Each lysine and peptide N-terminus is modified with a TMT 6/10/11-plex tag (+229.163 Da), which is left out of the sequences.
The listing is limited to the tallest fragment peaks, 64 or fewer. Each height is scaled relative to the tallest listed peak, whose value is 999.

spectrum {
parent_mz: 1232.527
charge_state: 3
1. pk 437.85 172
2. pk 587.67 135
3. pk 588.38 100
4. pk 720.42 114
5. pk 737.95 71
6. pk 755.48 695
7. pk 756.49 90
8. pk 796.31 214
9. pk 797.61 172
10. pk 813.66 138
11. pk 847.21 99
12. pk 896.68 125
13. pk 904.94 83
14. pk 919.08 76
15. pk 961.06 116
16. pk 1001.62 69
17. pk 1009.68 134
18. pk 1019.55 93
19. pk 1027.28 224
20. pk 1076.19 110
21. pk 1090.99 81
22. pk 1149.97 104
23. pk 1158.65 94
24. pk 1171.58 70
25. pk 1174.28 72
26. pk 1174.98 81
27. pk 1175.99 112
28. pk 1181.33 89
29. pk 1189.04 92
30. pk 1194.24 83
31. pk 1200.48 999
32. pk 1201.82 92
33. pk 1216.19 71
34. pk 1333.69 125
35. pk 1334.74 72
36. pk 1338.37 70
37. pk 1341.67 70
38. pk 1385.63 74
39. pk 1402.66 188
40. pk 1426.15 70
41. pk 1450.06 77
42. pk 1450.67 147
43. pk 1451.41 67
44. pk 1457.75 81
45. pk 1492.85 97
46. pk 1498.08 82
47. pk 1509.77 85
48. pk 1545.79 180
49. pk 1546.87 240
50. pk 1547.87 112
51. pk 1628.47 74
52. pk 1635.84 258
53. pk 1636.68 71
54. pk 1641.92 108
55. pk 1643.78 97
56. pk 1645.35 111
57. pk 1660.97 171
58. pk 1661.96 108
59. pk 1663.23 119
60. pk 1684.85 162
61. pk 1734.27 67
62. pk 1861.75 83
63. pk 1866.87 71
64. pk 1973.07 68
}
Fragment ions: 437.85: y5++, 755.48: y11++, 796.31: b6+, 896.68: y13++, 904.94: y14-H3PO4++, 1009.68: y15-H2O++, 1027.28: y16-H3PO4++ or b17-H2O++, 1076.19: y16++, 1090.99: y27+++, 1189.04: y18-H2O++, 1402.66: b24-H2O++ or a12+, 1450.67: y23++, 1492.85: y11-NH3+, 1509.77: y11+, 1545.79: b13+, 1635.84: y27++, 1660.97: b14+, 1661.96: b14+ 13C
Match: VPSAPDGGNYNEDDEDS(+79.97)N(+0.98)GYDNADVNKER
Match probability: 0.60
Runners-up: anything else - 0.40

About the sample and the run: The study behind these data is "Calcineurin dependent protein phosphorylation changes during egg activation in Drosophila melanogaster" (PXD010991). Species: Drosophila melanogaster. Sample conditions: material: mature oocytes and activated unfertilized eggs (mixed in TMT set); extract: global proteome (high-pH reversed-phase fractions combined); mixed conditions: control and calcineurin-perturbed germline, oocyte and activated egg. Cleaved with trypsin. Instrument | Orbitrap Fusion. Fragment masses are of low resolution, good to about 0.5 m/z.